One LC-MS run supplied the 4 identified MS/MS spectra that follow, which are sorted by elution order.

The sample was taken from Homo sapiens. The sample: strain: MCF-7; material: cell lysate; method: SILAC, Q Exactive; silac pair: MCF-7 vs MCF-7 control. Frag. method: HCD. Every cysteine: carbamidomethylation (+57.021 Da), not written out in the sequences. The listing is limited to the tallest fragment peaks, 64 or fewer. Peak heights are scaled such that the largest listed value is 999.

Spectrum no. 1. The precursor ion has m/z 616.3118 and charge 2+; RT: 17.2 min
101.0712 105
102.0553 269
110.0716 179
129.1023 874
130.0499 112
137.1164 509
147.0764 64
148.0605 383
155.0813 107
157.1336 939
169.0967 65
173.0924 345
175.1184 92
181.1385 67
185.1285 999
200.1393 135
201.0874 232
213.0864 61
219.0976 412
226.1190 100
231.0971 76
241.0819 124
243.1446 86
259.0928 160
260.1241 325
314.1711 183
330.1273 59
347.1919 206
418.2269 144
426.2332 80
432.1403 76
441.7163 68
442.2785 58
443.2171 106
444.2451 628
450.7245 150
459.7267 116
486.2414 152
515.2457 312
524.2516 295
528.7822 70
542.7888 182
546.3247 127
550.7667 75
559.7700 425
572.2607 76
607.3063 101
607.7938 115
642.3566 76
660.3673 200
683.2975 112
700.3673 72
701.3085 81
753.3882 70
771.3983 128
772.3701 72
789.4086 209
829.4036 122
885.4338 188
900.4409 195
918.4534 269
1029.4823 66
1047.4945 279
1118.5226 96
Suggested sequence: LAEEENKAKAE
Estimated confidence: 0.99
Close rivals: n/a
Protein match: Peptidyl-prolyl cis-trans isomerase FKBP4 (FKBP4, Q02790) | Position in protein: 418-428 | Residues the ladder does not order: none
Fragment ions: 102.0553 imm(E); 130.0499 y_1-18; 148.0605 y_1; 157.1336 a_2; 185.1285 b_2; 200.1393 internal KA; 201.0874 y_2-18; 219.0976 y_2; 231.0971 internal EE-28; 241.0819 internal EE-18; 243.1446 internal NK; 259.0928 internal EE; 314.1711 b_3; 330.1273 internal AEE; 347.1919 y_3; 418.2269 y_4; 442.2785 internal NKAK; 443.2171 b_4; 450.7245 y_8-18^2; 459.7267 y_8^2; 515.2457 y_9-18^2; 524.2516 y_9^2; 542.7888 b_10^2; 546.3247 y_5; 550.7667 y_10-18^2; 559.7700 y_10^2; 572.2607 b_5; 607.3063 precursor-18^2; 607.7938 precursor-17^2; 642.3566 y_6-18; 660.3673 y_6; 771.3983 y_7-18; 789.4086 y_7; 885.4338 b_8; 900.4409 y_8-18; 918.4534 y_8; 1029.4823 y_9-18; 1047.4945 y_9; 1118.5226 y_10

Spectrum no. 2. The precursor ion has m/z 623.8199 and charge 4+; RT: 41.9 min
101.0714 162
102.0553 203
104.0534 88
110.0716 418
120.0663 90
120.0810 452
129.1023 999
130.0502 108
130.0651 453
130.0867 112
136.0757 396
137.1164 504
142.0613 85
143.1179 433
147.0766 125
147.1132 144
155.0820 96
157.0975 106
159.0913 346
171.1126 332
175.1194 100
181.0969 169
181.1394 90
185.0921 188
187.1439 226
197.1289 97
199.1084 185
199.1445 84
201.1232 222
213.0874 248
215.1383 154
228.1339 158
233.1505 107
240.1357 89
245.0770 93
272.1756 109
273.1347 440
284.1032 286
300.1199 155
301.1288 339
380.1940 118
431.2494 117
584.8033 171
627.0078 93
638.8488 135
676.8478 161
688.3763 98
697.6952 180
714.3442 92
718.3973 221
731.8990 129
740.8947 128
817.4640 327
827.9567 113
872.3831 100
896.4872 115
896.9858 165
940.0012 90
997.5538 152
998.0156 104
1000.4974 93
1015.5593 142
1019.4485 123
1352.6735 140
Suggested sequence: NWTPDSPTIKPSPAASKEYFQK
Estimated confidence: 0.90
Close rivals: n/a
Protein match: Thioredoxin-dependent peroxide reductase, mitochondrial (PRDX3, P30048) | Position in protein: 232-253 | Residues the ladder does not order: N1-W2, P4-D5, P7-I9, P11-S12, P13-A14, A15-K17, E18-Q21
Fragment ions: 101.0714 imm(Q); 102.0553 imm(E); 120.0810 imm(F); 129.1023 y_1-18; 130.0867 y_1-17; 136.0757 imm(Y); 147.1132 y_1; 159.0913 imm(W); 240.1357 internal PAA; 273.1347 a_2; 284.1032 b_2-17; 300.1199 internal PDS; 301.1288 b_2; 584.8033 y_10^2; 627.0078 y_17^3; 676.8478 y_12^2; 697.6952 y_19^3; 714.3442 y_5; 740.8947 y_13^2; 896.4872 y_16^2; 896.9858 y_16^2+i; 940.0012 y_17^2; 1000.4974 y_8; 1352.6735 y_12

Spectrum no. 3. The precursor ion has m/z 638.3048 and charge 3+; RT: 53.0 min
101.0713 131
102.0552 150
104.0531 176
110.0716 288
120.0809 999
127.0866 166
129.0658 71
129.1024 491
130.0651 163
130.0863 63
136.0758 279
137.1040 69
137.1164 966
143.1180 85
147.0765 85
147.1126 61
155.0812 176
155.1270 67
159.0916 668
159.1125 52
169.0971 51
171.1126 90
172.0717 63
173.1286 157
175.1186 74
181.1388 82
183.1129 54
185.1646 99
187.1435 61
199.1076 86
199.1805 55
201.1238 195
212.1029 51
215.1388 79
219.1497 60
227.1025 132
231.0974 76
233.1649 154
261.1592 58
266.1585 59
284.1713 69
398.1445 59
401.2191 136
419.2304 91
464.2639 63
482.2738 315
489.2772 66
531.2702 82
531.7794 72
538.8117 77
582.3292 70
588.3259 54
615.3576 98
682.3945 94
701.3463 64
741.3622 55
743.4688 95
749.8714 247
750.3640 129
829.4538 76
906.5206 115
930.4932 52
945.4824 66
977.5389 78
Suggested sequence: GNWGPPGGEMTFSIPTHK
Estimated confidence: 0.99
Close rivals: n/a
Protein match: Far upstream element-binding protein 2 (KHSRP, Q92945) | Position in protein: 418-435 | Residues the ladder does not order: G1-N2, W3-G4, P6-E9, S13-I14, P15-T16
Fragment ions: 102.0552 imm(E); 104.0531 imm(M); 110.0716 imm(H); 120.0809 imm(F); 129.1024 y_1-18; 130.0863 y_1-17; 147.1126 y_1; 159.0916 imm(W); 172.0717 b_2; 212.1029 internal PGG; 266.1585 y_2-18; 284.1713 y_2; 398.1445 b_4-17; 464.2639 y_4-18; 482.2738 y_4; 531.2702 y_9^2; 682.3945 y_6; 701.3463 y_13^2; 741.3622 y_14-17^2; 749.8714 y_14^2; 829.4538 y_7; 930.4932 y_8

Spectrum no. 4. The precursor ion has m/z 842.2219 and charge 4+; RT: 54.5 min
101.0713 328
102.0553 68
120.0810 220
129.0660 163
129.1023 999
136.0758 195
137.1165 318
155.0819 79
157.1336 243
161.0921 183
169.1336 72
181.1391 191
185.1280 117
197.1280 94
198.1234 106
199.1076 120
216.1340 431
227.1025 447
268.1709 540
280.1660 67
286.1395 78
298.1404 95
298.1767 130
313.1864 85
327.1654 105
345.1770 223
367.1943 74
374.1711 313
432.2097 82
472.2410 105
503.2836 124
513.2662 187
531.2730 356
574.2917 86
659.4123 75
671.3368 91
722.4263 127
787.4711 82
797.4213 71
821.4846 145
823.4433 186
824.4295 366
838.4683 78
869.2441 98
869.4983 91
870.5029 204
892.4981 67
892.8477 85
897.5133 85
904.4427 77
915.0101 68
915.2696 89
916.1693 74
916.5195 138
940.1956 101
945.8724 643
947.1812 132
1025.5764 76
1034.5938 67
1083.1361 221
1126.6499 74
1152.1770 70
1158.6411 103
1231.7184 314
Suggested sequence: SKESVPEFPLSPPKKKDLSLEEIQKKLEAA
Estimated confidence: 0.90
Close rivals: n/a
Protein match: Stathmin (STMN1, P16949) | Position in protein: 28-57 | Residues the ladder does not order: S1-K2, P6-E7, P9-L10, P13-L20, E21-I23, K25-E28
Fragment ions: 101.0713 imm(Q); 102.0553 imm(E); 120.0810 imm(F); 161.0921 y_2; 198.1234 b_2-18; 199.1076 b_2-17; 216.1340 b_2; 280.1660 internal PLS-18; 298.1767 internal PLS; 327.1654 b_3-18; 345.1770 b_3; 374.1711 internal PEF; 432.2097 b_4; 503.2836 a_5; 513.2662 b_5-18; 531.2730 b_5; 659.4123 y_6; 671.3368 internal PEFPLS; 722.4263 y_19^3; 787.4711 y_7; 821.4846 y_22^3; 870.5029 y_23^3; 904.4427 b_8; 1034.5938 y_18^2; 1083.1361 y_19^2; 1126.6499 y_20^2; 1158.6411 y_10; 1231.7184 y_22^2